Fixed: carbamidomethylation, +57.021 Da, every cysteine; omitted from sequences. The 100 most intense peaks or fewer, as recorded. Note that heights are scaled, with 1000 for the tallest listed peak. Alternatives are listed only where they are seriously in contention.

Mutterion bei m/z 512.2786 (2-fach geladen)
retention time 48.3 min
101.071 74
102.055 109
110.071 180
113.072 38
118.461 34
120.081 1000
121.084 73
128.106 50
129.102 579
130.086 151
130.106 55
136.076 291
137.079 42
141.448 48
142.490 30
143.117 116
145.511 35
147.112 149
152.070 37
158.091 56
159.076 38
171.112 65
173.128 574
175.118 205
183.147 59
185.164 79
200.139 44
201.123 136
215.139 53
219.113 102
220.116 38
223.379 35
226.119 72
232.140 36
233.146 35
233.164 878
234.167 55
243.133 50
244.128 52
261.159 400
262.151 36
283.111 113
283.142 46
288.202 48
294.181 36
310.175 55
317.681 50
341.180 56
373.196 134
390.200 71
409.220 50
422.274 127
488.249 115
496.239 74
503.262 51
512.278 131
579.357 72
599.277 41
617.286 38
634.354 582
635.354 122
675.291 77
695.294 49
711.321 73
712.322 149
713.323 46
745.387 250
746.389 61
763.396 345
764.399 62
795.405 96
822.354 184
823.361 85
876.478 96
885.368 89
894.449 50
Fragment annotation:
- 147.112: y1 +K
- 294.181: y2 +F
- 422.274: y3 +K
- 634.354: y5 +PD
- 317.681: y5²⁺
- 763.396: y6 +E
- 876.478: y7 +L
- 261.159: b2 +FL
- 390.200: b3 +E
- 129.102: y1-H2O
- 130.086: y1-NH3
- 745.387: y6-H2O
- 373.196: y6-H2O²⁺
- 233.164: a2
- 512.278: prec²⁺
- 215.139: internal-LE-CO
- 243.133: internal-LE
- 244.128: internal-DK
- 341.180: internal-PDK
- 488.249: internal-PDKF
- 102.055: immonium E
- 120.081: immonium F
- 121.084: immonium F 13C
- 130.106: y1-H2O 13C
- 234.167: a2 13C
- 635.354: y5 13C
- 746.389: y6-H2O 13C
- 764.399: y6 13C
Assignment: FLEPDKFK
Est. probability: 0.99
Alternative assignments: none close
Modified residues: none | Elemental formula: C50H74N10O13 | Mass error: -1.0 ppm | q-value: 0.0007 | Order not fixed by the main ion series: P4-D5

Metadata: Source species: Marchantia polymorpha. Peptides were generated by digestion with trypsin. The mass spectrometer used was Q Exactive Plus, with HCD as the fragmentation method.